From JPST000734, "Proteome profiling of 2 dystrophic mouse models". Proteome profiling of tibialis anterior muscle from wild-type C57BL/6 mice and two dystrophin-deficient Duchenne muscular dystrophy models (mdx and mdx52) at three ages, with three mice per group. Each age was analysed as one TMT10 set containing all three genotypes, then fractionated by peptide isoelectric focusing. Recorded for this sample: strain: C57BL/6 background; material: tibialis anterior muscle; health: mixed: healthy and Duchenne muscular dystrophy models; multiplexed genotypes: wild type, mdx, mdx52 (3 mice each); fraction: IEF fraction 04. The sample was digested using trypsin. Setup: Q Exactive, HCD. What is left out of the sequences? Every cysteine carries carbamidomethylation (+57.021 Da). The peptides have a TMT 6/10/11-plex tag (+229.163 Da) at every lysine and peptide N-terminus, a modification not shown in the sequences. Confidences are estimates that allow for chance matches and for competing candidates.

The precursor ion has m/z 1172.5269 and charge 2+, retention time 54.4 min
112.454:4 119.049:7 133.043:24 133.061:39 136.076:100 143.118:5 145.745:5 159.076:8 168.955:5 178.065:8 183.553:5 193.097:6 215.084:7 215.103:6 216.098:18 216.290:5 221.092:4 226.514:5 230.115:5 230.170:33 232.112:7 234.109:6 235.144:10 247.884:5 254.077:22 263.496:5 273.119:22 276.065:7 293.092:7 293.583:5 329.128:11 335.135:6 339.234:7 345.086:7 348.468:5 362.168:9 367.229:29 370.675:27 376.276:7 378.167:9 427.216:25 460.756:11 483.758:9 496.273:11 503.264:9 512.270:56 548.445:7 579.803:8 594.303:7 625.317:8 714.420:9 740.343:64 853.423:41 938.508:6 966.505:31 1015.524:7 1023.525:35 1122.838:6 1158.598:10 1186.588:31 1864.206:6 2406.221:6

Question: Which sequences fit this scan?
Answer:
#1 HEEDLLGYYVDCCVAGTN (0.99)

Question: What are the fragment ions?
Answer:
immonium C(cam): 133.043
y1: 133.061
immonium Y: 136.076
GT internal: 159.076
GY-CO internal: 193.097
VD internal: 215.103
y2-H2O: 216.098
GY internal: 221.092
AGT internal: 230.115
whole tag: 230.170
y2: 234.109
y3-H2O: 273.119
DC internal: 276.065
a1: 339.234
y4: 362.168
b1: 367.229
YVD internal: 378.167
b2: 496.273
b3: 625.317
b4: 740.343
b5: 853.423
a6: 938.508
b6: 966.505
b7: 1023.525
a8: 1158.598
b8: 1186.588

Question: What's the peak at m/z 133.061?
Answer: m/z: 133.061 | Ion: y1 | Description: the last residue (N), charge 1+

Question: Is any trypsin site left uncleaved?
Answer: Zero missed sites.